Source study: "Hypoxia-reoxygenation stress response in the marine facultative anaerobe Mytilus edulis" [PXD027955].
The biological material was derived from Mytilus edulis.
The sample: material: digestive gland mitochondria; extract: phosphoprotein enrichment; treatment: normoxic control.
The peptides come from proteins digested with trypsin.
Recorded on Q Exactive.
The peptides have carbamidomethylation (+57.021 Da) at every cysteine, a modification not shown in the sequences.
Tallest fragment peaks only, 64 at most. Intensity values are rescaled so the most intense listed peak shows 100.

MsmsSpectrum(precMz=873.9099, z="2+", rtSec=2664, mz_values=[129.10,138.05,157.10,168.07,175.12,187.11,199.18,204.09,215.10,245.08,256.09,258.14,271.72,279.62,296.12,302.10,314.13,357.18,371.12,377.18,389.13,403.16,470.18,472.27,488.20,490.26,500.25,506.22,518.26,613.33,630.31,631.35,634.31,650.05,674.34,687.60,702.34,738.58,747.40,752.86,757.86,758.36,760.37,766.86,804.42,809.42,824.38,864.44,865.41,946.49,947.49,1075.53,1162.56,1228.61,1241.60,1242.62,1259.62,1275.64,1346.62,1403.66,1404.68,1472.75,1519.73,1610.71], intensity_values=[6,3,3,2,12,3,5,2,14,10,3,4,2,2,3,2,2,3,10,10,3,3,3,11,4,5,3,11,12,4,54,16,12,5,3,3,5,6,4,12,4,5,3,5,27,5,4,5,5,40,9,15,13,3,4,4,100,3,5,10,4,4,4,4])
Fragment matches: 175.12 [y1], 187.11 [a2], 215.10 [b2], 245.08 [int(DE)], 258.14 [int(KE)], 296.12 [int(PSE-H2O)], 302.10 [int(DEG)], 314.13 [int(PSE)], 377.18 [y3], 389.13 [int(DEGS)], 470.18 [b5-H2O], 488.20 [b5], 506.22 [y4], 630.31 [y12++], 634.31 [y5], 702.34 [y14++], 747.40 [y6], 757.86 [y15-H2O++], 758.36 [y15-H2O++ isotope], 766.86 [y15++], 804.42 [y7], 824.38 [y16++], 946.49 [y9], 1075.53 [y10], 1162.56 [y11], 1241.60 [b13], 1259.62 [y12], 1403.66 [y14]
ID: VDEGSPSEAAGLKESDR, 0.99
Calculated mass: 1745.8068 Da
Precursor mass error: -0.9 ppm
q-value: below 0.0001
Neutral mass: 1745.805 Da
Order not shown by the fragments: G4-S5, S15-D16